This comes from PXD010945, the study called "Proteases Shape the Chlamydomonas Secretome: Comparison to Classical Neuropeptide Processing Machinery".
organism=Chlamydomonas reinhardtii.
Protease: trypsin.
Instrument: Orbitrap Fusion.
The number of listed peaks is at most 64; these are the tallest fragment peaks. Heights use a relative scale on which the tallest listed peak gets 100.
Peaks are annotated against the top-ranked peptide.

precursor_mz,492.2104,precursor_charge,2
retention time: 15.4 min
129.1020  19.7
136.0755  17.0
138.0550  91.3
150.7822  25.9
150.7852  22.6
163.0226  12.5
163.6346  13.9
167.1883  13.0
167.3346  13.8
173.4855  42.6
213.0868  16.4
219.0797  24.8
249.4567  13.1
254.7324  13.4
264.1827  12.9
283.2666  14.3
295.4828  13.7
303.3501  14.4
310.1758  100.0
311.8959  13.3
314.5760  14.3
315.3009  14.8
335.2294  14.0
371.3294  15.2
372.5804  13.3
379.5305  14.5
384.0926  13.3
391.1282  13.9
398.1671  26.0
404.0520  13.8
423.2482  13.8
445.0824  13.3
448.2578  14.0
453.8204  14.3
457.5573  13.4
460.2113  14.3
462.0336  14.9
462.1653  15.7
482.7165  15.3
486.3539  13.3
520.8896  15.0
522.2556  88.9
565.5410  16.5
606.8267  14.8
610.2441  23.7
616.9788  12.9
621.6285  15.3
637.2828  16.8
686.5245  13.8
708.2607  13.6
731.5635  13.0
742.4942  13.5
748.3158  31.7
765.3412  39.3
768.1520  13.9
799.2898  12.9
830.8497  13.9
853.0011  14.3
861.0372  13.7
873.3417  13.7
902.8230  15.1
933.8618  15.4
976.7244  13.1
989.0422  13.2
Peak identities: y2 +YK = 310.1758, y4 +PD = 522.2556, y5 +D = 637.2828, y6 +Q = 765.3412, b2 +AM[Oxidation] = 219.0797, b4 +QD = 462.1653, y1-H2O = 129.1020, y6-NH3 = 748.3158, b4-CH4SO = 398.1671, b6-CH4SO = 610.2441, parent-CH4SO^2 = 460.2113, internal M[Oxidation]QD = 391.1282, immonium Y = 136.0755
Peptide call: AM[Oxidation]QDPDYK
Probability: 0.99
Could also be: -
Mods: oxidation on M2; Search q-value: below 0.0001; From protein: STI1/HOP DP domain-containing protein (CHLRE_03g173350v5, A0A2K3DX75); Position in protein: 161-168; Taxon: Chlamydomonas reinhardtii; Precursor neutral mass: 982.406 Da; Stretches of unproven order: A1-M2, P5-D6, Y7-K8